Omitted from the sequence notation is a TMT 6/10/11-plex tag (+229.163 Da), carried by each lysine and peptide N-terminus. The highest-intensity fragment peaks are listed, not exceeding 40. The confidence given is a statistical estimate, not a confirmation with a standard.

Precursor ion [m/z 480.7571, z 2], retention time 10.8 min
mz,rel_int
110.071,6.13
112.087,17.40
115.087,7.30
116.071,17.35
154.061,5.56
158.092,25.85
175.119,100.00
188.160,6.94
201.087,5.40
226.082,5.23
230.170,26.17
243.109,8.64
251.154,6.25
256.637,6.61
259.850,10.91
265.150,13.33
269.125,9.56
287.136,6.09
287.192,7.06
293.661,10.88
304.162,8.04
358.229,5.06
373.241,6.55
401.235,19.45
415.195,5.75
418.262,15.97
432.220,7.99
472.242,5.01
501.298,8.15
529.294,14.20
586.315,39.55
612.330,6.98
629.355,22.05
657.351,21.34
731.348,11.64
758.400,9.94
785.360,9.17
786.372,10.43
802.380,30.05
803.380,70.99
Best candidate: GNQGAER
Estimated confidence: 0.99
Competing matches: none in contention
Mods: only the fixed ones
Chemical formula: C35[13C]4H66N13[15N]O14
Calculated mass: 959.4987 Da
Explained intensity: 56%
Source protein: Receptor-interacting serine/threonine-protein kinase 3 (RIPK3, Q9Y572)
Residues: 423-429
Neutral mass: 959.500 Da
Residues whose order the peaks leave open: none
Peak assignments: {"Imm-R-NH3": 112.087, "y_1-NH3": 158.092, "y_1": 175.119, "internal AE": 201.087, "tag ion": 230.170, "internal NQ": 243.109, "y_2-NH3": 287.136, "b_1": 287.192, "y_2": 304.162, "a_2": 373.241, "b_2": 401.235, "y_4-NH3": 415.195, "y_4": 432.220, "parent-NH3^2": 472.242, "a_3": 501.298, "b_3": 529.294, "b_4": 586.315, "a_5": 629.355, "b_5": 657.351}

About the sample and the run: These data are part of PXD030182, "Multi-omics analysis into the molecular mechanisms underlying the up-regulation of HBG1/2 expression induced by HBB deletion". Sample from Homo sapiens. Conditions of this sample: strain: HUDEP2; material: cells; mixed conditions: wild type and HBB knockout. Protease: trypsin. The fragmentation method was HCD, and the measurements were made on LTQ Orbitrap.